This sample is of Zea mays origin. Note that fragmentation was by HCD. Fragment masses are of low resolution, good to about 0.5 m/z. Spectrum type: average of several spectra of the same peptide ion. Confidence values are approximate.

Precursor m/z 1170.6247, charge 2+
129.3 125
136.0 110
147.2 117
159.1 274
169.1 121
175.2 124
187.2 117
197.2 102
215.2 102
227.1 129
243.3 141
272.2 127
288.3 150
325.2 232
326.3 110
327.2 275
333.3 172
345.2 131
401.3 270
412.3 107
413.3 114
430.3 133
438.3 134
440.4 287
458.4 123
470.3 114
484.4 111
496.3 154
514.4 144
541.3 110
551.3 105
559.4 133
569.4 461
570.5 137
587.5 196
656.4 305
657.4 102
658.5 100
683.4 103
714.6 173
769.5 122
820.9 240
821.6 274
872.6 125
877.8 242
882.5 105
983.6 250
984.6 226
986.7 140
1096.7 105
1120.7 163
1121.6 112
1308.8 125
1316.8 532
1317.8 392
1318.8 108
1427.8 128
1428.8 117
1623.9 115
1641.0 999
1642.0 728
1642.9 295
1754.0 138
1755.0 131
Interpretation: SVTGLELPVQPVHTLIC(cam)YWK [very high, 99%]
Chemical formula: C109H170N26O29S | Bond coverage: 15 of 19
Peak labels:
mz,ion
147.2,y1
333.3,y2
496.3,y3
656.4,y4
769.5,y5
882.5,y6
983.6,y7
1120.7,y8
1316.8,y10
1641.0,y13
1754.0,y14
877.8,y14 2+
187.2,b2
288.3,b3
345.2,b4
458.4,b5
587.5,b6
1427.8,y11-NH3
1623.9,y13-NH3
169.1,b2-H2O
327.2,b4-H2O
440.4,b5-H2O
569.4,b6-H2O
430.3,a5
559.4,a6
136.0,immonium Y
159.1,immonium W
570.5,b6-H2O iso1
657.4,y4 iso1
1317.8,y10 iso1
1428.8,y11-NH3 iso1
1642.0,y13 iso1
1755.0,y14 iso1